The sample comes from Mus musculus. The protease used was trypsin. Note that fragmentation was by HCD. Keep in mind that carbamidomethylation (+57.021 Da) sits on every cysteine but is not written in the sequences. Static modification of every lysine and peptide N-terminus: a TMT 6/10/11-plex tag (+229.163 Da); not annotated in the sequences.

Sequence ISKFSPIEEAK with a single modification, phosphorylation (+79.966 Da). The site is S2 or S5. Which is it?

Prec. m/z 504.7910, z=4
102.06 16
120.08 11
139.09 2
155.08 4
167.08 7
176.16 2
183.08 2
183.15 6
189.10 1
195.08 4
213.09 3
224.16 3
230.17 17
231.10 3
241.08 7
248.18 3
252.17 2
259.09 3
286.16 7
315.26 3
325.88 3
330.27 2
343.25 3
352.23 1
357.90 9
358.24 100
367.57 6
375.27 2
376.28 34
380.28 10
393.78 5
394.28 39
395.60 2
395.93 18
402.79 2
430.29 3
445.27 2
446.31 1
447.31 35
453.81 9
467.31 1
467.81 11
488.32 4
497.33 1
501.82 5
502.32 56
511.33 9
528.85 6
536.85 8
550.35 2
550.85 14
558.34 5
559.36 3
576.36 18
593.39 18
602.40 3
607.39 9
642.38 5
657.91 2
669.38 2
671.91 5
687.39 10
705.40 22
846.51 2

The assignment to S5 agrees with b3^2+ at 394.28 and b4^2+ at 467.81, while the assignment to S2 does not. The site is S5: ISKFS[Phospho]PIEEAK.

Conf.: confident
Fragment assignments: 502.32 [b5-98^2+] | 394.28 [b3^2+] | 447.31 [y2] | 376.28 [y1] | 705.40 [y4] | 576.36 [y3] | 230.17 [intact tag] | 102.06 [immonium E] | 550.85 [b6-98^2+] | 120.08 [immonium F] | 467.81 [b4^2+] | 687.39 [y4-18] | 607.39 [b7-98^2+] | 241.08 [int EE-18] | 671.91 [b8-98^2+] | 558.34 [y3-18] | 343.25 [b1] | 224.16 [y2^2+] | 430.29 [b2] | 315.26 [a1] | 231.10 [int EE-28] | 259.09 [int EE]